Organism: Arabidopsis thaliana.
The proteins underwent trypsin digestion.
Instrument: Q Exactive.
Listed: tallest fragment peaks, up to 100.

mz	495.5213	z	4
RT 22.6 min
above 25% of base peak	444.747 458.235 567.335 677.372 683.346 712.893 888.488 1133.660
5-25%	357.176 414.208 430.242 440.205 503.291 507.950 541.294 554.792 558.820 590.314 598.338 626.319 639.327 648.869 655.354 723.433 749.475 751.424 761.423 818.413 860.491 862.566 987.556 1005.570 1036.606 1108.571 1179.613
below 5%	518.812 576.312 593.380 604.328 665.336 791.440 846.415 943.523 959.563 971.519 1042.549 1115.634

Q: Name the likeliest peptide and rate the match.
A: RAETPAGYPC[Propionamide]IRPIHVK
Estimated confidence: 0.90

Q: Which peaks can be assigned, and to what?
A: y9++ = 567.335 | b4+ = 458.235 | y11++ = 677.372 | y9+ = 1133.660 | b7+ = 683.346 | y12++ = 712.893 | a4+ = 430.242 | int PC[Propionamide]IRPI = 751.424 | y8+ = 1036.606 | y10++ = 648.869 | y13++ = 761.423 | y9-NH3++ = 558.820 | a7+ = 655.354 | y13+++ = 507.950 | b6+ = 626.319 | y7+ = 862.566 | a8+ = 818.413 | int PC[Propionamide]IR = 541.294 | y6+ = 749.475 | y8++ = 518.812 | y5+ = 593.380 | b7-H2O+ = 665.336 | b8+ = 846.415

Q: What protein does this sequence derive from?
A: Germin-like protein subfamily 3 member 1 (GLP1, P94040), residues 29 to 45; it is shared, with other genes numbering 1.

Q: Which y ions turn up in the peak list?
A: y5, y6, y7, y8, y9, y10, y11, y12 and y13.